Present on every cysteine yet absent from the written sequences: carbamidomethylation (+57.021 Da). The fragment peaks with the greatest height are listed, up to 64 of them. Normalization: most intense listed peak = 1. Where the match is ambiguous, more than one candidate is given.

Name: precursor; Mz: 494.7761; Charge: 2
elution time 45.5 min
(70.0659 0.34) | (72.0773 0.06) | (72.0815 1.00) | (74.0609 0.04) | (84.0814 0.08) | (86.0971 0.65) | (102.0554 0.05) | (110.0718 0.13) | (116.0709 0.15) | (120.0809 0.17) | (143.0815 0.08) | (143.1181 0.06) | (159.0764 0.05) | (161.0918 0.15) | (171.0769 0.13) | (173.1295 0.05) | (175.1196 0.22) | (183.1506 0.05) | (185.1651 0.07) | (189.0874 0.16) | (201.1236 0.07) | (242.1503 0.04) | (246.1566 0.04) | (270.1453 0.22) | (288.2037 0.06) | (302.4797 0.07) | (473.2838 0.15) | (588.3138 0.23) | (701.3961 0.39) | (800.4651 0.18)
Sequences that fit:
#1 STVLDNLAR: almost certain
Monoisotopic mass: 987.5349 Da
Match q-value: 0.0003
Fragment matches:
  175.12 y1 +R
  246.16 y2 +A
  473.28 y4 +NL
  588.31 y5 +D
  701.40 y6 +L
  800.47 y7 +V
  189.09 b2 +ST
  171.08 b2-H2O
  270.15 b3-H2O
  161.09 a2
  173.13 internal TV-CO
  201.12 internal TV
  72.08 V immonium
  74.06 T immonium
  86.10 L/I immonium

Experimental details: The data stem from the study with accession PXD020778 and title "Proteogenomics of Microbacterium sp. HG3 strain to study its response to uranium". Material from Microbacterium sp. was analysed. The sample: strain: HG3. The enzyme used for digestion was trypsin. The mass spectrometer used for acquisition was Q Exactive HF.